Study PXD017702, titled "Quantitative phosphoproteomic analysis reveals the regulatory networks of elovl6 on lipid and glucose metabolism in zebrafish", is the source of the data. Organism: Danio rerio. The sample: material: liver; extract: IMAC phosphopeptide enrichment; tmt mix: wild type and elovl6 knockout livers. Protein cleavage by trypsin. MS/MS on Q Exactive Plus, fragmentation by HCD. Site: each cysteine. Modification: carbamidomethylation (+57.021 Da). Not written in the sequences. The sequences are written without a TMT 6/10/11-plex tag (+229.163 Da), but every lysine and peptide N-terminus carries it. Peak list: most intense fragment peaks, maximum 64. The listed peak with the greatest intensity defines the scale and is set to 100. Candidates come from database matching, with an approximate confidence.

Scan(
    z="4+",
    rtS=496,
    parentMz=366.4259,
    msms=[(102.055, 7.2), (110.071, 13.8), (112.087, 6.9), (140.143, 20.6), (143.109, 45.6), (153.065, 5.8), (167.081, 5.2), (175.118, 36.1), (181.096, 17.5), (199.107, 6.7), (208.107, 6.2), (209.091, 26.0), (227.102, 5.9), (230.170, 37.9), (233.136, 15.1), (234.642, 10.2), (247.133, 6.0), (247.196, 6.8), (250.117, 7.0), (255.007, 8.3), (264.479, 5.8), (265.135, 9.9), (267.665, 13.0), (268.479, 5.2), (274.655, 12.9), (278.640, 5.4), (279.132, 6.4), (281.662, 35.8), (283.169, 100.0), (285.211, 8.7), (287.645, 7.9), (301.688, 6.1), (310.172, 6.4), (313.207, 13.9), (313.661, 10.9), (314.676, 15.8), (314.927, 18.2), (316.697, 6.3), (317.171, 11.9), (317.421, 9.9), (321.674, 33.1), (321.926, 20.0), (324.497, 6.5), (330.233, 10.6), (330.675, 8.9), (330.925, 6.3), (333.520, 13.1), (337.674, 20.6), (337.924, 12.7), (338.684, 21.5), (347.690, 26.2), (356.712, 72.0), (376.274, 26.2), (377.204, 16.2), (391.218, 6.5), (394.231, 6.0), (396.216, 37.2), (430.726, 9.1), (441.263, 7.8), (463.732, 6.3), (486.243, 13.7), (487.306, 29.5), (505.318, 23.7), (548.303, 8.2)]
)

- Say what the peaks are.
  175.118	y1
234.642	y3 2+
283.169	y4 2+
347.690	y5 2+
396.216	y6 2+
264.479	y6 3+
377.204	b1
313.207	y2-H2O
548.303	y4-NH3
274.655	y4-NH3 2+
338.684	y5-H2O 2+
430.726	y7-H3PO4 2+
441.263	b2-CH4SO
391.218	int(PHR)
102.055	E immonium
110.071	H immonium
112.087	R-NH3 immonium
230.170	intact tag

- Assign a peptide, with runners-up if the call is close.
  M[+15.9949]QS[+79.9663]PEPHRR, 0.99

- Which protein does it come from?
  Pre-mRNA-splicing factor 38A (prpf38a, Q6DHU4), residues 207 to 215.

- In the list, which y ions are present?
  y1, y3, y4, y5 and y6.

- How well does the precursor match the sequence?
  We calculate m/z 366.4260, so the error is -0.4 ppm.

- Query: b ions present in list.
  b1.